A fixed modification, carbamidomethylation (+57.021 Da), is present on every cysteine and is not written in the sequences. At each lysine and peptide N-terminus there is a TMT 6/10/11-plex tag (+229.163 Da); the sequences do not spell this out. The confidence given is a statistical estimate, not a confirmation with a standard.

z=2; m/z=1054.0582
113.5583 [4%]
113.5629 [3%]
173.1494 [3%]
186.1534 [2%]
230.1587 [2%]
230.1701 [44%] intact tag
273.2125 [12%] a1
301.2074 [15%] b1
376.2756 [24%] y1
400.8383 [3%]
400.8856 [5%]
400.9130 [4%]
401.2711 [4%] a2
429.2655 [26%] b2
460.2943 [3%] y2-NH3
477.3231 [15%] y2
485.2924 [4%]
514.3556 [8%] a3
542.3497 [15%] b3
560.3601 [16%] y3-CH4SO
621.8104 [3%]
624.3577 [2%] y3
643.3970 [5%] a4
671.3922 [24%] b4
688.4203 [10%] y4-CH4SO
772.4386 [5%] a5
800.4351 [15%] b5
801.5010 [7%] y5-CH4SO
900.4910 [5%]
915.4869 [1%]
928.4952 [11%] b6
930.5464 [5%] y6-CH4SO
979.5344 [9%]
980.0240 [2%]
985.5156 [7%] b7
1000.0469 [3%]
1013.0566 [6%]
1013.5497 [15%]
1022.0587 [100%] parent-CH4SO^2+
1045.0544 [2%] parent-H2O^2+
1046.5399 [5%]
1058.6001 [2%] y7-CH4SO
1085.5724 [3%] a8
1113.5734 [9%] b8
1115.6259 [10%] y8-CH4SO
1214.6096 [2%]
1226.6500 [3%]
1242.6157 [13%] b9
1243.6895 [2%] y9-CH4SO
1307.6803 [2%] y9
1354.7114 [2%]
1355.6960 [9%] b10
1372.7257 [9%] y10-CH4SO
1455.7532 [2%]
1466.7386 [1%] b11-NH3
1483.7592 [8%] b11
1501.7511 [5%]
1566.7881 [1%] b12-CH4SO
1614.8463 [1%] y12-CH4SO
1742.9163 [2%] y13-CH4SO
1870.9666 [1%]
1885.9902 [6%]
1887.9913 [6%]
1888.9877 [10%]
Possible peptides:
* AQLEEQGQELQM(+15.99)TK [99%]
Modifications: oxidation on M12; Calculated monoisotopic mass: 2106.1033 Da; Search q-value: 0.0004; From protein: FYVE and coiled-coil domain-containing protein 1 (Fyco1, D3Z9D2); Protein positions: 1003-1016; Organism: Rattus norvegicus; Measured neutral mass: 2106.102 Da; Order not fixed by the main ion series: none

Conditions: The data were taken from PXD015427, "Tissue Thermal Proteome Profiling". Sample species: Rattus norvegicus. Peptides were generated by digestion with trypsin. MS/MS on Q Exactive, fragmentation by HCD.